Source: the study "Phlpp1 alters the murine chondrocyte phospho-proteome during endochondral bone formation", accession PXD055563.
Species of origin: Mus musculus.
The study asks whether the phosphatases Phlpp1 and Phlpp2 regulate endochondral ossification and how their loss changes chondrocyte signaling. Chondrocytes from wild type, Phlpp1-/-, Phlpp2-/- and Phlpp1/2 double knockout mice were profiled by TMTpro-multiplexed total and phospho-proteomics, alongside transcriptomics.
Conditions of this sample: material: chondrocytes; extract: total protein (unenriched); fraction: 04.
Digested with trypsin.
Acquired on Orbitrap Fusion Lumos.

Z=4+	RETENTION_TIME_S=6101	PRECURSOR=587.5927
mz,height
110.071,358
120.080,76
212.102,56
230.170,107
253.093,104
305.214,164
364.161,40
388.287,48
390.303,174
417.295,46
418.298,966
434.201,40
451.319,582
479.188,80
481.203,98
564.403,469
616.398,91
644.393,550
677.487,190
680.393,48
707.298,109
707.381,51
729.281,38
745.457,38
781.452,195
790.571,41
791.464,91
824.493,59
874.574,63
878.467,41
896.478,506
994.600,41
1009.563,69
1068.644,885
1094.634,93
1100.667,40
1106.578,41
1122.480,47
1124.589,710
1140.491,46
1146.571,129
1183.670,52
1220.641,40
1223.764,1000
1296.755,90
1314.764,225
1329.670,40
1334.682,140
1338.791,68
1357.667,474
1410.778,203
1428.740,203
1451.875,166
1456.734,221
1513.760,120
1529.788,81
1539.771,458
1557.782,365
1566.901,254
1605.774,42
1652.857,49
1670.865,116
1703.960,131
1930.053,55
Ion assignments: 451.319 y1, 564.403 y2, 677.487 y3, 790.571 y4, 1338.791 y9, 1451.875 y10, 1566.901 y11, 1703.960 y12, 1930.053 y14, 418.298 b1, 644.393 b3, 781.452 b4, 896.478 b5, 1009.563 b6, 1146.571 b7, 1357.667 b9, 1456.734 b10, 1557.782 b11, 1670.865 b12, 878.467 b5-H2O, 1539.771 b11-H2O, 1652.857 b12-H2O, 390.303 a1, 616.398 a3, 1329.670 a9, 1428.740 a10, 1529.788 a11, 212.102 int(PN), 253.093 int(HD), 364.161 int(PEH), 479.188 int(PEHD), 729.281 int(PEHDLD(na)), 110.071 H immonium, 305.214 intact tag
Top hit: (tmtpro)-IPEHDLDPNVTIILK(tmtpro), carrying a sodium ion in place of a proton (+21.982 Da) at an undetermined site [good]
From protein: Ribosome-binding protein 1 (Rrbp1, Q99PL5)